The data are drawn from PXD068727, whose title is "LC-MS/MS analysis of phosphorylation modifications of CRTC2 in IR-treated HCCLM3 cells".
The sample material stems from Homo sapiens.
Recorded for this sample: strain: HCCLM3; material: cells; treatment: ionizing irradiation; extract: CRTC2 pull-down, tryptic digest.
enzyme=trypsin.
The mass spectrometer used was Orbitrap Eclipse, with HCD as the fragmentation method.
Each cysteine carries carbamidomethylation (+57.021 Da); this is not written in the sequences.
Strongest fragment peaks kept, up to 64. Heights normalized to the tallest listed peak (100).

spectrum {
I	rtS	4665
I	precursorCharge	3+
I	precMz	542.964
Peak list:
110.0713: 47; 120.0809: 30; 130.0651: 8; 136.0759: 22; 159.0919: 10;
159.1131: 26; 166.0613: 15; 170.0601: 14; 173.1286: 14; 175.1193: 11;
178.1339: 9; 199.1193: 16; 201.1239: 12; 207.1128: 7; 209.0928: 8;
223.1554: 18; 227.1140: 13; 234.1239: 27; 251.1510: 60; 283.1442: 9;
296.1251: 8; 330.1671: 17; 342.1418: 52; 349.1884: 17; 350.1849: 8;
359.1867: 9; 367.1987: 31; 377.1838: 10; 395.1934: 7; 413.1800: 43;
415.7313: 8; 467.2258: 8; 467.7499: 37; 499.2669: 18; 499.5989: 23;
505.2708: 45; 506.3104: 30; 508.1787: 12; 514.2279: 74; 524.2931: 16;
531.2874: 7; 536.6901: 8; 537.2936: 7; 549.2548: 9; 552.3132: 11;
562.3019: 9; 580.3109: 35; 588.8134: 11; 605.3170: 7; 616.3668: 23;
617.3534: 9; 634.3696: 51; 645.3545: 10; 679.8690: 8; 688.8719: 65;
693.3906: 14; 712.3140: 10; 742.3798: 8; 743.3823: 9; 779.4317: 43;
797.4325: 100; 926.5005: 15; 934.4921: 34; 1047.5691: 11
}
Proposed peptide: LHSLELHYQAFLR (99%)
Mods: none
Elemental formula: C76H115N21O19
Calculated monoisotopic mass: 1625.8678 Da
Protein match: Plectin (PLEC, Q15149)
Residues: 1063-1075
Taxon: Homo sapiens
Neutral mass: 1625.870 Da
Residues whose order the peaks leave open: A10-L12
Explained peaks: [(110.0713, "imm(H)"), (120.0809, "imm(F)"), (136.0759, "imm(Y)"), (173.1286, "SL-CO internal"), (175.1193, "y1"), (201.1239, "SL internal"), (223.1554, "a2"), (251.1510, "b2"), (330.1671, "SLE internal"), (415.7313, "b7²⁺"), (467.2258, "HSLE internal"), (467.7499, "y7²⁺"), (505.2708, "y12³⁺"), (506.3104, "y4"), (524.2931, "y8²⁺"), (537.2936, "precursor-NH3³⁺"), (552.3132, "a5"), (562.3019, "b5-H2O"), (580.3109, "b5"), (588.8134, "y9²⁺"), (634.3696, "y5"), (645.3545, "y10²⁺"), (679.8690, "y11-H2O²⁺"), (688.8719, "y11²⁺"), (693.3906, "b6"), (797.4325, "y6"), (934.4921, "y7"), (1047.5691, "y8")]